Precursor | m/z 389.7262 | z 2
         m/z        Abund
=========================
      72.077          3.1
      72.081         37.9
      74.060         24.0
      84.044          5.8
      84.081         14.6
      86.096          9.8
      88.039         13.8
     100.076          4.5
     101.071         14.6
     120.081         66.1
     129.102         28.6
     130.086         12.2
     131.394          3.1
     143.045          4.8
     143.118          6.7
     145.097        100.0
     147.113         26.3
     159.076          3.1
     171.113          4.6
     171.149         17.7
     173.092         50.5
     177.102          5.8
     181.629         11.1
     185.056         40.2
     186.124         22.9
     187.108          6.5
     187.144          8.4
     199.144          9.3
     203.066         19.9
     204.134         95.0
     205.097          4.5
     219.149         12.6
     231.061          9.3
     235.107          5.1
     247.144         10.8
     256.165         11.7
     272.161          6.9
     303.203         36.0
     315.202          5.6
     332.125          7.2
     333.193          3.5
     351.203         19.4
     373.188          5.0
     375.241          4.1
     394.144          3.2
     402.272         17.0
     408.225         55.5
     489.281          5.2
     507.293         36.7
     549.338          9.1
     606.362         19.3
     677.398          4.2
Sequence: TAVVGFGK
Conf.: 0.99
Also possible: none close
Modifications: none; Calculated mass: 777.4385 Da; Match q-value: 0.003; Taxon: Arabidopsis thaliana; Measured neutral mass: 777.438 Da; Peptide ends: one end was not made by the enzyme; Residues whose order the peaks leave open: none
Peaks accounted for: 72.081: imm(V), 74.060: a1, 84.081: imm(K-NH3), 120.081: imm(F), 129.102: y1-H2O, 130.086: y1-NH3, 143.118: int. AV-CO, 145.097: a2, 147.113: y1, 171.113: int. AV, 171.149: int. VV-CO, 173.092: b2, 177.102: int. GF-CO, 186.124: y2-H2O, 187.108: y2-NH3, 199.144: int. VV, 204.134: y2, 205.097: int. GF, 256.165: int. VVG, 272.161: b3, 333.193: y3-H2O, 351.203: y3, 408.225: y4, 507.293: y5, 606.362: y6, 677.398: y7

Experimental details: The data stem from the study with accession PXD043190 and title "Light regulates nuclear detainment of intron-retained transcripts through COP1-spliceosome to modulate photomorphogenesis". Organism of origin: Arabidopsis thaliana. The study asks how light and the E3 ligase COP1 control intron retention and nuclear detainment of intron-retained transcripts through the spliceosome during Arabidopsis seedling photomorphogenesis. For this proteomics part, tagged dominant cop1-6 suppressor proteins (DCS1–DCS6) were immunoprecipitated from overexpression lines, and co-purified proteins were identified to define the DCS interactomes and their links to the spliceosome. The sample: genotype: DCS3 overexpression (HA tag); treatment: immunoprecipitation bait DCS3 (HA tag). enzyme=trypsin. Data were collected with HCD fragmentation on Orbitrap Fusion.